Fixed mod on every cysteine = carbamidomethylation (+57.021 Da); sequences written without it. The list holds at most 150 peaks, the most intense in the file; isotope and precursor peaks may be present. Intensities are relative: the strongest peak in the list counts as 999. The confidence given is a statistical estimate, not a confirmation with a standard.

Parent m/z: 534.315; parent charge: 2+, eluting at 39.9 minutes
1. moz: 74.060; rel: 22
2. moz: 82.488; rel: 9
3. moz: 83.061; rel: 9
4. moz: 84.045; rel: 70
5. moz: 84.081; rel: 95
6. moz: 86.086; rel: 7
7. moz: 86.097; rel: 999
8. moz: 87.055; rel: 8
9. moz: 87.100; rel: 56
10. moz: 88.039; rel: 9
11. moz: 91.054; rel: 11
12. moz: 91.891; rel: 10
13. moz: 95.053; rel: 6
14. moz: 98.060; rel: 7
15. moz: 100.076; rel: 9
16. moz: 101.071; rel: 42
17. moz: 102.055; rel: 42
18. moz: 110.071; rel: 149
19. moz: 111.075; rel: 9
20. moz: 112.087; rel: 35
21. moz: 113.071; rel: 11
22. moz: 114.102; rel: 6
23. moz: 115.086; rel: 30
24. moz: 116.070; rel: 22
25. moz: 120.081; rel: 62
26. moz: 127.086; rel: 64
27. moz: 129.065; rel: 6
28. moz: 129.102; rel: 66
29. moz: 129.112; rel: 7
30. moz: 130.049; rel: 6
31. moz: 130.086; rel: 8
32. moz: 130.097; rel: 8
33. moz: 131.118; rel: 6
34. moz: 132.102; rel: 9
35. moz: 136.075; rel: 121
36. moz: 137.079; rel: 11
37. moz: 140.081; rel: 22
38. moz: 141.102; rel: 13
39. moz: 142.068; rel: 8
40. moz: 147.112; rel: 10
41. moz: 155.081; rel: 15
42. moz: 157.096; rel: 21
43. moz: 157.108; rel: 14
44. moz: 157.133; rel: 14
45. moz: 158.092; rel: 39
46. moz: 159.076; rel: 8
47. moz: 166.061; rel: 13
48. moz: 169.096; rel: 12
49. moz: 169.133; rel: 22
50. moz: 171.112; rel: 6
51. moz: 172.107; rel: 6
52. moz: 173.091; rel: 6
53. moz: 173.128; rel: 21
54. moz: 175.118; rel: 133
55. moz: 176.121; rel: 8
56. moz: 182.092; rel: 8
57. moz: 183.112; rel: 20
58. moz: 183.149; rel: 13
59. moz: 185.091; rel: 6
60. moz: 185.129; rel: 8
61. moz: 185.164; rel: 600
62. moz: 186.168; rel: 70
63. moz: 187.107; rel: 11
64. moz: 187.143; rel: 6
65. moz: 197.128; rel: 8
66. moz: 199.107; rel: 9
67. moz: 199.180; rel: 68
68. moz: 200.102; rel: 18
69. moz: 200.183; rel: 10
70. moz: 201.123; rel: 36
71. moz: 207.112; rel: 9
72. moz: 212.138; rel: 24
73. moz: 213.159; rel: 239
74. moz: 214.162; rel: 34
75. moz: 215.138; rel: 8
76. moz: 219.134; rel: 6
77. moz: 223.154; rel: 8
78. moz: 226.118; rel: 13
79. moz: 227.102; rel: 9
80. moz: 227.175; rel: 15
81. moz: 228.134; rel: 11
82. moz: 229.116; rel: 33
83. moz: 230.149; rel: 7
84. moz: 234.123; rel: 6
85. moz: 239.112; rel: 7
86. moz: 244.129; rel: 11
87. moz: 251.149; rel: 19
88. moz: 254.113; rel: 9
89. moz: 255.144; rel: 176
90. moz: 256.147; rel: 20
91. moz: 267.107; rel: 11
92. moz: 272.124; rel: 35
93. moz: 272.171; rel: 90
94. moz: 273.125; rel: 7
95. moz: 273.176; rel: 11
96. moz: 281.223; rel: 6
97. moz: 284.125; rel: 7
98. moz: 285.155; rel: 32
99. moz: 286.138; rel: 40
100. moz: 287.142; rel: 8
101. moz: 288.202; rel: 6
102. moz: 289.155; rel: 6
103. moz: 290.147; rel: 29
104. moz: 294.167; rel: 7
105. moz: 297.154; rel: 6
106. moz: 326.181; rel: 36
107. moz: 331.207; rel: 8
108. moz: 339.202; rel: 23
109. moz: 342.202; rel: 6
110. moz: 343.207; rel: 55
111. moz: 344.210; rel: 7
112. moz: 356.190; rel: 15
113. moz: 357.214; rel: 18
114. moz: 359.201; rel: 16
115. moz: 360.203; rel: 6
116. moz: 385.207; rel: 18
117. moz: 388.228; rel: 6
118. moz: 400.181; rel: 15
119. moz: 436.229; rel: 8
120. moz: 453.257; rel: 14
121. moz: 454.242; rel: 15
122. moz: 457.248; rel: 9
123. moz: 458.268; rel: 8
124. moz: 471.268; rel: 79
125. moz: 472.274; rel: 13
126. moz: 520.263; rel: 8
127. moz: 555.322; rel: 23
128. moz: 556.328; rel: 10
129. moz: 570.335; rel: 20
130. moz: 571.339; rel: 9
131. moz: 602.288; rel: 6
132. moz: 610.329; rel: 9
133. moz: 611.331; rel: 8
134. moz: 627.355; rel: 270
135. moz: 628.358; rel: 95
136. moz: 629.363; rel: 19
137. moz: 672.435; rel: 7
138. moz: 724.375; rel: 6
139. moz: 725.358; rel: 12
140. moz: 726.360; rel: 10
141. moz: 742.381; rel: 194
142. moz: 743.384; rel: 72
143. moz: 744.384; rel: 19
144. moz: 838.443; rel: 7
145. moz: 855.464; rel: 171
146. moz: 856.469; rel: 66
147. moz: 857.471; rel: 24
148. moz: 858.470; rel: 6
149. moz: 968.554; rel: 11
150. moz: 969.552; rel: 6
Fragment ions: 84.045 [immonium Q-NH3], 86.097 [immonium L/I], 87.100 [immonium L/I M+1], 88.039 [immonium D], 101.071 [immonium Q], 112.087 [immonium R-NH3], 129.102 [int GV-CO], 129.112 [immonium R], 141.102 [int AP-CO], 157.096 [int GV], 157.108 [y1-H2O], 158.092 [y1-NH3], 169.096 [int AP], 172.107 [int QA-CO], 175.118 [y1], 176.121 [y1 M+1], 185.164 [a2], 186.168 [a2 M+1], 199.180 [int LL-CO], 200.102 [int QA], 200.183 [int LL-CO M+1], 201.123 [int LD-CO], 213.159 [b2], 214.162 [b2 M+1], 227.175 [int LL], 228.134 [int VQ], 229.116 [int LD], 255.144 [y2-NH3], 256.147 [y2-NH3 M+1], 272.124 [int DGV], 272.171 [y2], 273.125 [int DGV M+1], 273.176 [y2 M+1], 285.155 [int GVQ], 286.138 [int LDG], 287.142 [int LDG M+1], 297.154 [int QAP], 326.181 [y3-NH3], 342.202 [int LLD], 343.207 [y3], 344.210 [y3 M+1], 356.190 [int GVQA], 385.207 [int LDGV], 400.181 [int DGVQ], 453.257 [y4-H2O], 454.242 [y4-NH3], 471.268 [y4], 472.274 [y4 M+1], 570.335 [y5], 571.339 [y5 M+1], 610.329 [y6-NH3], 627.355 [y6], 628.358 [y6 M+1], 629.363 [y6 M+2], 724.375 [y7-H2O], 725.358 [y7-NH3], 726.360 [y7-NH3 M+1], 742.381 [y7], 743.384 [y7 M+1], 744.384 [y7 M+2], 838.443 [y8-NH3], 855.464 [y8], 856.469 [y8 M+1], 857.471 [y8 M+2], 858.470 [y8 M+3], 968.554 [y9], 969.552 [y9 M+1]
Possible peptides:
1) VLLDGVQAPR (0.99)
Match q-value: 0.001 | Organism: Vicugna pacos | Measured neutral mass: 1066.615 Da | Order not fixed by the main ion series: none

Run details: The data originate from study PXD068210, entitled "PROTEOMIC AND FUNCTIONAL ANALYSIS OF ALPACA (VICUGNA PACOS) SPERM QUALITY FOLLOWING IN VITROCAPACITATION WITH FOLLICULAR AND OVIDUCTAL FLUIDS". The sample was taken from Vicugna pacos. Sample conditions: material: follicular fluid; time: preovulatory (7-9 mm follicles). Digestion of the proteins employed trypsin. Instrument: Q Exactive (fragmentation by HCD).